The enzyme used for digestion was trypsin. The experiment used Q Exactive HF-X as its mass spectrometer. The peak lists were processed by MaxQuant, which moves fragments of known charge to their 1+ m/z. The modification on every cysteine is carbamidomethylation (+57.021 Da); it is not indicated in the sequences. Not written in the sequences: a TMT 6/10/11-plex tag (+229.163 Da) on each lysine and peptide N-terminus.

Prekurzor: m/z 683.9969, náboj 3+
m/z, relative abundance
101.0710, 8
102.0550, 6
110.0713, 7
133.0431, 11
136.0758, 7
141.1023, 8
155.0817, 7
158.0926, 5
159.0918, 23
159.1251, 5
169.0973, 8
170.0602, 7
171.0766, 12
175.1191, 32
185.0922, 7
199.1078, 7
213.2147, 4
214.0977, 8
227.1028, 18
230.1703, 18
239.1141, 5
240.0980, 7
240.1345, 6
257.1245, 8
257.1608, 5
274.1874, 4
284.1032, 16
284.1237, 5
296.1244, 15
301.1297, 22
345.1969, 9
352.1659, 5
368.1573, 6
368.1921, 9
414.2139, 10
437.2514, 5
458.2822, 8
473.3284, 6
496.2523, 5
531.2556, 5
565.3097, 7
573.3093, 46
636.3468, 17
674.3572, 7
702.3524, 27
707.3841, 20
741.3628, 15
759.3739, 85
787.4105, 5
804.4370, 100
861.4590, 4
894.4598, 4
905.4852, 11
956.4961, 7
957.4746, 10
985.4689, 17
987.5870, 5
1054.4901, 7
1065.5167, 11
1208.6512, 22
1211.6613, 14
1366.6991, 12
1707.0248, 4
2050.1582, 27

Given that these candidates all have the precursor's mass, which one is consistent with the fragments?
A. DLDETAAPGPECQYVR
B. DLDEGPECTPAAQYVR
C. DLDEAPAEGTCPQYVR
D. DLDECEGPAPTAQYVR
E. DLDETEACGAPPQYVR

The answer is DLDEGPECTPAAQYVR, option B. The number of matched b and y ions is 8 for A, 15 for B, 8 for C, 10 for D and 8 for E.

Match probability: 99%
Ions assigned:
  101.0710 Imm-Q
  102.0550 Imm-E
  133.0431 Imm-C(cam)
  136.0758 Imm-Y
  141.1023 int. PA-CO
  155.0817 int. GP
  158.0926 y1-NH3
  169.0973 int. PA
  175.1191 y1
  199.1078 int. TP
  227.1028 int. PE
  230.1703 whole tag
  240.1345 int. PAA
  257.1608 y2-NH3
  274.1874 y2
  284.1237 int. EGP
  345.1969 b1
  368.1921 int. PAAQ
  437.2514 y3
  458.2822 b2
  531.2556 int. PAAQY
  565.3097 y4
  573.3093 b3
  636.3468 y5
  674.3572 a4
  702.3524 b4
  707.3841 y6
  741.3628 b5-H2O
  759.3739 b5
  787.4105 y7-NH3
  804.4370 y7
  905.4852 y8
  957.4746 a7
  985.4689 b7
  1065.5167 y9